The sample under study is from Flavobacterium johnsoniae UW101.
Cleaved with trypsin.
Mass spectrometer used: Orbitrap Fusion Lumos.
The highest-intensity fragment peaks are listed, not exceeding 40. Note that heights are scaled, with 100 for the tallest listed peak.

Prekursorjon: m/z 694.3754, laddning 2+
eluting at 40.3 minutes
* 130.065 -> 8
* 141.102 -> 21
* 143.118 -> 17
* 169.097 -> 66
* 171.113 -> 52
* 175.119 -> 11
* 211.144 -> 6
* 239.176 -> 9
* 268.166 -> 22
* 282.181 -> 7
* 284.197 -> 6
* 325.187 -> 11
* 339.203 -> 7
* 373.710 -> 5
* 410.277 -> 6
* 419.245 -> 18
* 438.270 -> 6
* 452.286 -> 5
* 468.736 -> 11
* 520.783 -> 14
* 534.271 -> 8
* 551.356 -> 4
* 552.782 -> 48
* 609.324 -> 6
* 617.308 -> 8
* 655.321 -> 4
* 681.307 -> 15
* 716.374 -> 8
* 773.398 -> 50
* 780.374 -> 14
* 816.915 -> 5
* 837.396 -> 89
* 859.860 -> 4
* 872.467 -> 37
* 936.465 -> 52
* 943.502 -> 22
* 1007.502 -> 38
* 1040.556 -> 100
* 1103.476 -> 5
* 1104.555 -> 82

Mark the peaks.
175.119 (y1 +R), 419.245 (y3 +ML), 534.271 (y4 +D), 681.307 (y5 +M(ox)), 780.374 (y6 +V), 837.396 (y7 +G), 936.465 (y8 +V), 468.736 (y8²⁺), 1007.502 (y9 +A), 1104.555 (y10 +P), 552.782 (y10²⁺), 609.324 (y11²⁺ +L), 171.113 (b2 +VA), 284.197 (b3 +L), 452.286 (b5 +PA), 551.356 (b6 +V), 617.308 (y5-CH4SO), 716.374 (y6-CH4SO), 773.398 (y7-CH4SO), 872.467 (y8-CH4SO), 943.502 (y9-CH4SO), 1040.556 (y10-CH4SO), 520.783 (y10-CH4SO²⁺), 143.118 (a2), 141.102 (internal-PA-CO), 169.097 (internal-PA), 211.144 (internal-LP), 268.166 (internal-PAV), 282.181 (internal-ALP), 325.187 (internal-PAVG)

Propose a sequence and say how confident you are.
VALPAVGVM(ox)DMLR
How sure: 99%